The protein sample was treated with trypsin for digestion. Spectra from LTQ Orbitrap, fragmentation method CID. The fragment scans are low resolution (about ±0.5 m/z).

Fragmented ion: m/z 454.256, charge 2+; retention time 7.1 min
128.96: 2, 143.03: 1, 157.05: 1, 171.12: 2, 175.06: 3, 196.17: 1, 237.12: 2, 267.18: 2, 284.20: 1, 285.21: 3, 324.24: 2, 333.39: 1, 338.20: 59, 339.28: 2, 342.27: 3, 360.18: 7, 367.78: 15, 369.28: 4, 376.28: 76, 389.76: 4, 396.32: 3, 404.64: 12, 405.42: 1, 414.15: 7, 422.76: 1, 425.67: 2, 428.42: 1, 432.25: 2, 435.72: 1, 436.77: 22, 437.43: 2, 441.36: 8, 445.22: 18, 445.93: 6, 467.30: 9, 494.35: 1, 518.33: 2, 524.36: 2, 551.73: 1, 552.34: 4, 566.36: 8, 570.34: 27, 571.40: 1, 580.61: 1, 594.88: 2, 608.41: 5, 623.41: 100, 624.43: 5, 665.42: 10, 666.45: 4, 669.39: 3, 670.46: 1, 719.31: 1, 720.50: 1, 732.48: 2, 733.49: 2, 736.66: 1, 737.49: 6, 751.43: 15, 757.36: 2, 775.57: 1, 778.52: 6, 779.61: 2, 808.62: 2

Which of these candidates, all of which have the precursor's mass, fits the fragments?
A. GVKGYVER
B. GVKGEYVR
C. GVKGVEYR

Best fit: C
b and y ions matched to peaks: 11 for A, 12 for B and 15 for C.

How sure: 99%
Assignments:
623.41,y5+
376.28,y6++
338.20,y2+
570.34,b6+
445.22,precursor-H2O++
751.43,y6+
467.30,y3+
566.36,y4+
441.36,b5+
624.43,y5+ M+1
552.34,b6-H2O+
342.27,b4+
175.06,y1+
285.21,b3+
571.40,b6+ M+1